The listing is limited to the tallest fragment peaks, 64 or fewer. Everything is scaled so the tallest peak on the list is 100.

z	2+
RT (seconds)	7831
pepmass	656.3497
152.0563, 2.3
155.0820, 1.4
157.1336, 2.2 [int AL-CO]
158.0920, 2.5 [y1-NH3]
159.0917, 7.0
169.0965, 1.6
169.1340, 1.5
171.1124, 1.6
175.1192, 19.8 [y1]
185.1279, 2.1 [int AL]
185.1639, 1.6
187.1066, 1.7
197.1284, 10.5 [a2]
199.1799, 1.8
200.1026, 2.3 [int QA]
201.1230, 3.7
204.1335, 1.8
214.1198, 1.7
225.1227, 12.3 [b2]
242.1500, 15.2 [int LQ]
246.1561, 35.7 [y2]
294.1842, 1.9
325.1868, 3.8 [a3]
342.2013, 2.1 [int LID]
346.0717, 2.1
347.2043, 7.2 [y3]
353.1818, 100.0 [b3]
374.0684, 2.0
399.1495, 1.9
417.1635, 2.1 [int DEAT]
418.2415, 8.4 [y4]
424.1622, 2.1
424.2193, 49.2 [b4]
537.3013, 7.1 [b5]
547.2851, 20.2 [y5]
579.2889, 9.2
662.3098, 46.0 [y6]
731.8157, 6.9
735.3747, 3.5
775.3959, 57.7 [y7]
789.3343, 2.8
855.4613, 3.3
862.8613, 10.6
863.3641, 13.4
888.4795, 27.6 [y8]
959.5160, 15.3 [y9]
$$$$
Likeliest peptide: (-17.03)-QLQALIDEATAR
Estimated probability: 0.99
Modifications: cyclisation to pyroglutamate on the N-terminus
Monoisotopic mass: 1310.6830 Da
Bonds covered: 10 of 11

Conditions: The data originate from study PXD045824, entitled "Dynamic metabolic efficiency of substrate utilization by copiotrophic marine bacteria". The study covers Alteromonas macleodii and Ruegeria pomeroyi DSS-3. Experimental condition: strain: DSS-3; material: cells; medium: acetate. Digestion of the proteins employed trypsin. The mass spectrometer was Orbitrap Fusion.